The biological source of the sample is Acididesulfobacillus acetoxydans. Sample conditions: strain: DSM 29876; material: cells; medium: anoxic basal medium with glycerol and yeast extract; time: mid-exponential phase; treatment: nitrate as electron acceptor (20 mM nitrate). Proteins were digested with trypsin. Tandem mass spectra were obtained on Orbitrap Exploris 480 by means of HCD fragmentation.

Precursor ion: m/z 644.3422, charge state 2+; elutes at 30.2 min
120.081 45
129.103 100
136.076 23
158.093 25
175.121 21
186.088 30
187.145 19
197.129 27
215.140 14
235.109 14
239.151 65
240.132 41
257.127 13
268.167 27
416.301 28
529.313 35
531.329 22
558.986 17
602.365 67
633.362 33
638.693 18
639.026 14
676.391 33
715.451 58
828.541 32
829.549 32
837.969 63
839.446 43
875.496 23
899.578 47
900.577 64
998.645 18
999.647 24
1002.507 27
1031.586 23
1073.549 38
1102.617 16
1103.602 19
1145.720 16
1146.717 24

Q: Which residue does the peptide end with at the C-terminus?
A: R, arginine.

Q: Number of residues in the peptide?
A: 11 residues.

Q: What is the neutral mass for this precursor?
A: Neutral mass = 2 × (m/z − 1.00728) = 1286.670 Da.

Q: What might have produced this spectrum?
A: {"LTAYYFPLGSR": "firm"}

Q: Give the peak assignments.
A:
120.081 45 Imm-F
129.103 100 n/a
136.076 23 Imm-Y
158.093 25 y1-NH3+
175.121 21 y1+
186.088 30 n/a
187.145 19 a2+
197.129 27 b2-H2O+
215.140 14 b2+
235.109 14 n/a
239.151 65 n/a
240.132 41 n/a
257.127 13 n/a
268.167 27 b3-H2O+
416.301 28 n/a
529.313 35 y5+
531.329 22 n/a
558.986 17 n/a
602.365 67 n/a
633.362 33 n/a
638.693 18 n/a
639.026 14 n/a
676.391 33 n/a
715.451 58 n/a
828.541 32 n/a
829.549 32 n/a
837.969 63 n/a
839.446 43 y7+
875.496 23 n/a
899.578 47 n/a
900.577 64 n/a
998.645 18 n/a
999.647 24 n/a
1002.507 27 y8+
1031.586 23 n/a
1073.549 38 y9+
1102.617 16 n/a
1103.602 19 n/a
1145.720 16 n/a
1146.717 24 n/a
Probable co-eluting peptide: QKPTNSEFVALLADKLR (3+, m/z 644.03): y3+ 416.301, y4+ 531.329, y5+ 602.365, y6+ 715.451, y7+ 828.541, y8+ 899.578, y9+ 998.645